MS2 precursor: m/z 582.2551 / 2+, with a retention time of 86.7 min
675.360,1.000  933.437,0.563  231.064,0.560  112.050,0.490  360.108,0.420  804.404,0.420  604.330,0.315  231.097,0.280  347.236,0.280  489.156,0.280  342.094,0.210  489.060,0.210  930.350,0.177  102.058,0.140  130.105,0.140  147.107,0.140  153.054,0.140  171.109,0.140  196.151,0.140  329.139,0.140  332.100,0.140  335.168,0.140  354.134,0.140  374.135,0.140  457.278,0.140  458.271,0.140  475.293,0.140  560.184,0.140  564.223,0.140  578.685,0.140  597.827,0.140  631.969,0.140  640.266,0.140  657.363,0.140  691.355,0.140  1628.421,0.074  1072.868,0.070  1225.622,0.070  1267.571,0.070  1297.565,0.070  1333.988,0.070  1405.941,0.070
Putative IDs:
1. DDEEAEQLSK 99%
Modified residues: none; Elemental formula: C46H74N12O23; Error: -2.9 ppm; Order taken from the database: S9-K10
Interpreted peaks: y3 = 347.24, y4 = 475.29, y5 = 604.33, y6 = 675.36, y7 = 804.40, y8 = 933.44, b2 = 231.06, b3 = 360.11, b4 = 489.16, b5 = 560.18, b8 = 930.35, y4-H2O = 457.28, y6-H2O = 657.36, b3-H2O = 342.09

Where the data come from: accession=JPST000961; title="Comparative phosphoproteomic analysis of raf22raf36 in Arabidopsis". organism=Arabidopsis thaliana. Enzymatic digestion was performed using trypsin. The peptides were measured on TripleTOF 5600.